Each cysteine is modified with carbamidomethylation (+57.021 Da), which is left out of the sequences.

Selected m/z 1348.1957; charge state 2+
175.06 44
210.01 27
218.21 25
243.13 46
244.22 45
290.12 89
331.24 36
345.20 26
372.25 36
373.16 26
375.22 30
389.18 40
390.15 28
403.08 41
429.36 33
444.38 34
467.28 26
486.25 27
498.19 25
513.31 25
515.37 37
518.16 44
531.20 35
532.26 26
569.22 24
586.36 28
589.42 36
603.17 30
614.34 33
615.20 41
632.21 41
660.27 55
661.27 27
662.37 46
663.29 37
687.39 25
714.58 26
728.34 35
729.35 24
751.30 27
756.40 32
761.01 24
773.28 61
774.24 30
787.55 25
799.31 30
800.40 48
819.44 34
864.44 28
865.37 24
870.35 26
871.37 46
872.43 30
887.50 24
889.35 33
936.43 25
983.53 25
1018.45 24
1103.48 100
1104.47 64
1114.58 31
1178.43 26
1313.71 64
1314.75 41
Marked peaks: 218.21 (y2 +AK) | 331.24 (y3 +L) | 444.38 (y4 +L) | 515.37 (y5 +A) | 586.36 (y6 +A) | 714.58 (y7 +Q) | 1103.48 (y10 +PYE) | 1313.71 (y12 +PI) | 290.12 (b3 +AAM[+15.9949]) | 403.08 (b4 +L) | 531.20 (b5 +Q) | 632.21 (b6 +T) | 889.35 (b9 +GEA) | 498.19 (y5-NH3) | 569.22 (y6-NH3) | 513.31 (b5-H2O) | 614.34 (b6-H2O) | 615.20 (b6-NH3) | 800.40 (b8-H2O) | 871.37 (b9-H2O) | 375.22 (a4) | 1104.47 (y10 M+1) | 1314.75 (y12 M+1)
Peptide candidates:
  AAM[+15.9949]LQTGEAQFAFPIPYEQAALLAK (almost certain)
Precursor error: +1.5 ppm | Bonds covered: 13 of 24 | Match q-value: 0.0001 | Measured neutral mass: 2694.377 Da

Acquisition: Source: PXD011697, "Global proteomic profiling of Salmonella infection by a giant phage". Material from Salmonella phage SPN3US was analysed. The sample: material: cells; medium: M9CA medium with glucose. The protease here was trypsin. Instrument for these spectra: Orbitrap Fusion Lumos. The fragment scans are low resolution (about ±0.5 m/z).